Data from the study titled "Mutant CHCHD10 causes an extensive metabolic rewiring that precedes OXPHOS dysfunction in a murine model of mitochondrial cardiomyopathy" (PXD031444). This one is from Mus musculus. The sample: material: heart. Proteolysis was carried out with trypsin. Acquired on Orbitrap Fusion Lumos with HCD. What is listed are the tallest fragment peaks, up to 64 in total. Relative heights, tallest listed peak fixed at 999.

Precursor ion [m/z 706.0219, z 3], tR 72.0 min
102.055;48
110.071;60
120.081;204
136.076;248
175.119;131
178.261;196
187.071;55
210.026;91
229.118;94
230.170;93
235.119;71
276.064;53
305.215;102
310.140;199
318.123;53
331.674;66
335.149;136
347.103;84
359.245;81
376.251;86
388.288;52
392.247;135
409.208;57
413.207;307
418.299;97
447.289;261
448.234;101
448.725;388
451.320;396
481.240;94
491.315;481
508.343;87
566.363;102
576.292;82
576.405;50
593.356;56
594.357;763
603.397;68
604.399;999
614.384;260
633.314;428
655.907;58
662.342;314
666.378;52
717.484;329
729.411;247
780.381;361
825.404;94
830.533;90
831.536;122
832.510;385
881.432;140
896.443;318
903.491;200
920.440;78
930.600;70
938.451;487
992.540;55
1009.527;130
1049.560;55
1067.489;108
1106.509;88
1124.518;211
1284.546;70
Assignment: (+304.21)-SVLLDC(+57.02)GEGTFGQLC(+57.02)R, probability 99%
Modifications: a TMTpro tag on the N-terminus, carbamidomethylation on C6 and carbamidomethylation on C15
Chemical formula: C83[13C]7H147N23[15N]2O29S2
Precursor error: +1.2 ppm
Matched intensity: 49%
Bond coverage: 15 of 15
Source protein: Zinc phosphodiesterase ELAC protein 2 (Elac2, Q80Y81)
Protein positions: 507-522
Observed mass: 2115.044 Da
Residues whose order the peaks leave open: none
Identified fragments: imm. E 102.055, imm. F 120.081, y1+ 175.119, int. GE 187.071, int. LD 229.118, int. DC(+57.02) 276.064, whole tag 305.215, y2-NH3+ 318.123, y2+ 335.149, int. C(+57.02)GE 347.103, b1+ 392.247, y3+ 448.234, b2+ 491.315, y4+ 576.292, a3+ 576.405, b3+ 604.399, y5+ 633.314, b4+ 717.484, y6+ 780.381, b5+ 832.510, y7+ 881.432, y8-H2O+ 920.440, y8+ 938.451, b6+ 992.540, b7+ 1049.560, y9+ 1067.489, y10-H2O+ 1106.509, y10+ 1124.518, y11+ 1284.546